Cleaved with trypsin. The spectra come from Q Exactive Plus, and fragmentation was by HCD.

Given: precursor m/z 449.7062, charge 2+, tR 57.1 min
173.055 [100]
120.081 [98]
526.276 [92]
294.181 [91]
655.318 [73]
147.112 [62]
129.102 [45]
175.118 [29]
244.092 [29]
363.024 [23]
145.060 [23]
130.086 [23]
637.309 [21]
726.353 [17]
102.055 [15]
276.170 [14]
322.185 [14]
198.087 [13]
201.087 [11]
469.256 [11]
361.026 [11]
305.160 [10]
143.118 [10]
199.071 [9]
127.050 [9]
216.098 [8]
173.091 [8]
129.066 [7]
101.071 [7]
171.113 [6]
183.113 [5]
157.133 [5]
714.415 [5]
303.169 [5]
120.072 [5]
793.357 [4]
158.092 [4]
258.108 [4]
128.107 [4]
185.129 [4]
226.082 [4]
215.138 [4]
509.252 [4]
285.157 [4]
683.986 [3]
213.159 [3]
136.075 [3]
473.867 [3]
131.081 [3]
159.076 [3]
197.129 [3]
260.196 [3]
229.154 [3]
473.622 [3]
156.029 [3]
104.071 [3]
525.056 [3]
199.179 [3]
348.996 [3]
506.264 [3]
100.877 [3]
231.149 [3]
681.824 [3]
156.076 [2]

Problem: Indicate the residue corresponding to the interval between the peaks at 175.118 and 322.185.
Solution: The gap amounts to 147.067; the matching residue is phenylalanine (F) at residue mass 147.068.

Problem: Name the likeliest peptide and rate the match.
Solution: DGAEGFFR
Confidence: confident

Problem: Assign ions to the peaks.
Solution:
b2	173.055
immonium F	120.081
y4	526.276
y5	655.318
y1	175.118
b3	244.092
a2	145.060
y5-H2O	637.309
y6	726.353
immonium E	102.055
y2	322.185
int(AE)	201.087
y3	469.256
y2-NH3	305.160
a3	216.098
int(AE-CO)	173.091
int(GA)	129.066
int(GA-CO)	101.071
y1-NH3	158.092
int(GAE)	258.108
b3-H2O	226.082
y4-NH3	509.252

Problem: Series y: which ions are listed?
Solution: y1, y2, y3, y4, y5 and y6.

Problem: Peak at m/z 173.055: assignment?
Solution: Peak m/z 173.055 -> b2: the first 2 residues (DG), charge 1+.

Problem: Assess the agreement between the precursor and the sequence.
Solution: The error is -0.3 ppm relative to the theoretical m/z of 449.7063.

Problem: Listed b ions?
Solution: b2 and b3.